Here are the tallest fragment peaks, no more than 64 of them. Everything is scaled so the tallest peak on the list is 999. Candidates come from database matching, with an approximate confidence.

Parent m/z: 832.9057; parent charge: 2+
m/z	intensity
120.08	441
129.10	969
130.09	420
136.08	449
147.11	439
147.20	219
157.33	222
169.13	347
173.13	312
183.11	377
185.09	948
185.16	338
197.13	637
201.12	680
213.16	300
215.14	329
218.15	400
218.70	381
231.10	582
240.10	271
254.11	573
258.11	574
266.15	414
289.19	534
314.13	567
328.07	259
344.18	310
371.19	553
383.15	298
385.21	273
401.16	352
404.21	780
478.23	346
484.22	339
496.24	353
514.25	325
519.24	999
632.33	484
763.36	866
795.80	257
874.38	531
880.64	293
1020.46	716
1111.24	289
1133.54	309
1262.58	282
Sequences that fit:
  LSTTEIEQMIDDAAK (prob. 99%)
Modifications: none
Elemental formula: C69H117N17O28S
Matched intensity: 57%
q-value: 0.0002
Neutral mass: 1663.797 Da
Order taken from the database: L1-S2, E7-Q8
Peak assignments: 129.10 (y1-H2O) | 130.09 (y1-NH3) | 147.11 (y1) | 173.13 (a2) | 183.11 (b2-H2O) | 201.12 (b2) | 218.15 (y2) | 231.10 (int. TE) | 240.10 (int. EQ-H2O) | 258.11 (int. EQ) | 289.19 (y3) | 344.18 (int. TEI) | 371.19 (int. IEQ) | 385.21 (b4-H2O) | 404.21 (y4) | 514.25 (b5-H2O) | 519.24 (y5) | 632.33 (y6) | 763.36 (y7) | 874.38 (y8-NH3) | 1020.46 (y9) | 1133.54 (y10) | 1262.58 (y11)

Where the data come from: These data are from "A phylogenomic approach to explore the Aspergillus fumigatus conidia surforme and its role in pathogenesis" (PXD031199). Trypsin shaving of the conidial surface of four Aspergillus species (A. fumigatus, A. fischeri, A. oerlinghausenensis, A. lentulus) in resting and swollen (4 h germinated) conidia. The aim is to find surface proteins unique to A. fumigatus. Three biological replicates per species. Conditions of this sample: material: conidial surface peptides (trypsin shaving); medium: potato dextrose agar. Proteins were cut into peptides with trypsin. The instrument used was Q Exactive HF.